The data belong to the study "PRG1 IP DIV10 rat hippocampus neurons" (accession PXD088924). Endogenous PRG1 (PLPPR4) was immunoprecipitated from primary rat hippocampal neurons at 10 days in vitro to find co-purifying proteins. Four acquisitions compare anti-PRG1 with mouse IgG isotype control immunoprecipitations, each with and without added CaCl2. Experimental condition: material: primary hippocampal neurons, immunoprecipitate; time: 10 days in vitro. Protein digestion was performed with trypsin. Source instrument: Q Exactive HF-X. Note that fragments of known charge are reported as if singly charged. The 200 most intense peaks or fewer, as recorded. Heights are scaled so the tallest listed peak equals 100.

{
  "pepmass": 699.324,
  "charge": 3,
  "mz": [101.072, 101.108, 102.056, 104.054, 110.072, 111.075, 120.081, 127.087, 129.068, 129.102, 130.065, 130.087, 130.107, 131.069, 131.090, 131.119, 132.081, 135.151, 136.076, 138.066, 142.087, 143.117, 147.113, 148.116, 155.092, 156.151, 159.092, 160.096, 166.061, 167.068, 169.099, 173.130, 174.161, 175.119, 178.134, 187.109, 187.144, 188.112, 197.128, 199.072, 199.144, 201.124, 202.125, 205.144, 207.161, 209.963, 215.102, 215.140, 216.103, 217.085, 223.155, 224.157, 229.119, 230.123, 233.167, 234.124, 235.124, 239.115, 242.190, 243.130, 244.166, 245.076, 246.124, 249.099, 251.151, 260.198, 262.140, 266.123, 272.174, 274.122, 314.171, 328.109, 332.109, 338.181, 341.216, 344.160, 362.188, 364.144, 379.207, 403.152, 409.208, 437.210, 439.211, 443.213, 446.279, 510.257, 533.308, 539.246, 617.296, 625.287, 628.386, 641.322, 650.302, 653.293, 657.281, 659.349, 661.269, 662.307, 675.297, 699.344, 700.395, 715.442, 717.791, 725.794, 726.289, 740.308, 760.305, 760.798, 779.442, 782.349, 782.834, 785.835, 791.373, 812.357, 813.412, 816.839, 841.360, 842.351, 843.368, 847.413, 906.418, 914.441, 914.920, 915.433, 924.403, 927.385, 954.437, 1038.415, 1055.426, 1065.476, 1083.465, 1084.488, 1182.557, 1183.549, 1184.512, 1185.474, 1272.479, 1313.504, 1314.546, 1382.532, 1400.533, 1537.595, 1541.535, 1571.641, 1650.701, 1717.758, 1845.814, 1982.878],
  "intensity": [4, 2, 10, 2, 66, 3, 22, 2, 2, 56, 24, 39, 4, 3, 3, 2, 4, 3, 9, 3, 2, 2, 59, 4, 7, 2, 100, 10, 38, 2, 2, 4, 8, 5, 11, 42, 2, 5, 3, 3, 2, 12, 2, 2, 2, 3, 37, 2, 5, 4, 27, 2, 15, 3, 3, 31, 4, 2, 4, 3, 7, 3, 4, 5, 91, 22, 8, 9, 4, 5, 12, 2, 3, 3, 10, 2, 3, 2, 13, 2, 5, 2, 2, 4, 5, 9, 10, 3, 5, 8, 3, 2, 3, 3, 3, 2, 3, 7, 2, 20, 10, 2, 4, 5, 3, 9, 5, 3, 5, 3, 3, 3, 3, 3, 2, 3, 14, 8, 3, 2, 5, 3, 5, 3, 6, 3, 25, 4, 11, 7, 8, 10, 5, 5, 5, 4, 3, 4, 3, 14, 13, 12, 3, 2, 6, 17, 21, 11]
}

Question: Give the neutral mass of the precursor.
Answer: By the relation M = (m/z − 1.00728) × 3, M is 2094.950 Da.

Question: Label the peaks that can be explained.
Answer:
y1 +K	147.113
y2 +I	260.198
y3 +W	446.279
y4 +S	533.308
y7 +DEE	906.418
y12^2	785.835
y13 +F	1717.758
y14 +Q	1845.814
y15 +H	1982.878
b2 +LH	251.151
b3 +Q	379.207
b10^2	653.293
b13 +EES	1650.701
y1-H2O	129.102
y1-NH3	130.087
b3-NH3	362.188
b13-H2O^2	816.839
a2	223.155
int DE	245.076
int SW-CO	246.124
int SW	274.122
immonium Q	101.072
immonium K	101.108
immonium E	102.056
immonium M	104.054
immonium H	110.072
immonium F	120.081
immonium W	159.092
immonium H isotope	111.075
y1-H2O isotope	130.107
y1-NH3 isotope	131.090
y1 isotope	148.116
immonium W isotope	160.096
a2 isotope	224.157

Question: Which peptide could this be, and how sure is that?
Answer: LHQFFRDMDDEESWIK (prob. 99%)

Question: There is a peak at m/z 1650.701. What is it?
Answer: What appears at m/z 1650.701 is b13, namely the first 13 residues (LHQFFRDMDDEES), charge 1+.